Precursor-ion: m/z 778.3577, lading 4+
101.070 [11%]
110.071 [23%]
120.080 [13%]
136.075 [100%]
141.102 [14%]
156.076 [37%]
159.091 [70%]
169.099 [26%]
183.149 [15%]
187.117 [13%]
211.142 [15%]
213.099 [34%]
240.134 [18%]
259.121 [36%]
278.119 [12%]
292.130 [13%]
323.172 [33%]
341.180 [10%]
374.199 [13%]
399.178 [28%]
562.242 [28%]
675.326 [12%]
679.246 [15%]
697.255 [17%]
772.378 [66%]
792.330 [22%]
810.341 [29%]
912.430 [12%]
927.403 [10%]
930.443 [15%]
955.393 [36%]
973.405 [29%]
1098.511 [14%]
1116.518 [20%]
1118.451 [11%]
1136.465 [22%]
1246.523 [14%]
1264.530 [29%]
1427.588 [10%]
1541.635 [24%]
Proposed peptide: EEDWHLYYQYNPAATIWGTPLYWGH (99%)
Elemental formula: C150H192N34O40 | Matched intensity: 83% | Bonds covered: 15 of 24 | Residues whose order the peaks leave open: E1-H5, P12-I16, G18-T19
Peak identities:
Imm-Q 101.07
Imm-H 110.07
Imm-Y 136.08
int. PA-CO 141.10
y1 156.08
Imm-W 159.09
int. PA 169.10
y2 213.10
int. PAA 240.13
int. YQ 292.13
int. PAAT 341.18
y3 399.18
y4 562.24
y5 675.33
b5-H2O 679.25
b5 697.26
y6 772.38
b6-H2O 792.33
b6 810.34
y8-H2O 912.43
y8 930.44
b7-H2O 955.39
b7 973.41
y9-H2O 1098.51
y9 1116.52
b8-H2O 1118.45
b8 1136.47
b9-H2O 1246.52
b9 1264.53
b10 1427.59
b11 1541.64

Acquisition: The proteins had been digested by trypsin.